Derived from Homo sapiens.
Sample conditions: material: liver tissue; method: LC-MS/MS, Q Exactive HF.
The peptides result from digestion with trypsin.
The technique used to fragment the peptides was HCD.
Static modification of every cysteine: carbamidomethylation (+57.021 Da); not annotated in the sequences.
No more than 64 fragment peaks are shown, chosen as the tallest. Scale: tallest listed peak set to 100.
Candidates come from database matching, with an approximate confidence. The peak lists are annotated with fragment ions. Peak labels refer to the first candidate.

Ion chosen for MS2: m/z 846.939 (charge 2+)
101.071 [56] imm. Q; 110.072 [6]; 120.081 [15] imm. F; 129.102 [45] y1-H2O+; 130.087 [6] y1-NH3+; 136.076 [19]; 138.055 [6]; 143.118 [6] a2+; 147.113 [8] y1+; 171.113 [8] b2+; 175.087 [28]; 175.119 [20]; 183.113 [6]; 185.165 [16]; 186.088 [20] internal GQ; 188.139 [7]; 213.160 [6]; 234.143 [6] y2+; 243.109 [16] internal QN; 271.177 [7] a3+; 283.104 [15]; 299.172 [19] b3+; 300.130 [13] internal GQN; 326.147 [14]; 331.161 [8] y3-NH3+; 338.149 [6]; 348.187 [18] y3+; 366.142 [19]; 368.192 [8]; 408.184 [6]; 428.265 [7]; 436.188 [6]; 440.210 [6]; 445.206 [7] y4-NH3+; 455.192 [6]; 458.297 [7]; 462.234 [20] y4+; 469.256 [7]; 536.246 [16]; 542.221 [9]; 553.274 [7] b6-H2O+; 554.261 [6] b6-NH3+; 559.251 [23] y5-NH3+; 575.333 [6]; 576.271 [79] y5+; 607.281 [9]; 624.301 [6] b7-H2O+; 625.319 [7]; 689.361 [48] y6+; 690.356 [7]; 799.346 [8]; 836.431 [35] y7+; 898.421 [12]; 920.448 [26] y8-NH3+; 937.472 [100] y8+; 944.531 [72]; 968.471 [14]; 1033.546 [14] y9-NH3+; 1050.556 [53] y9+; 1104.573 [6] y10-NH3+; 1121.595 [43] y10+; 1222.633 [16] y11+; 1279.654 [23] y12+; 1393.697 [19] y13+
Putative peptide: LGQNGTAITFINNNSK isolated at M+1 90%
Chemical formula: C72H118N22O25
Matched intensity: 67%
Backbone bonds with an ion: 14 of 15
From protein: Probable ATP-dependent RNA helicase DDX59 (DDX59, Q5T1V6)
Location: 539-554
Organism: Homo sapiens
Observed mass: 1691.863 Da (M+1 peak)
Residues whose order the peaks leave open: L1-G2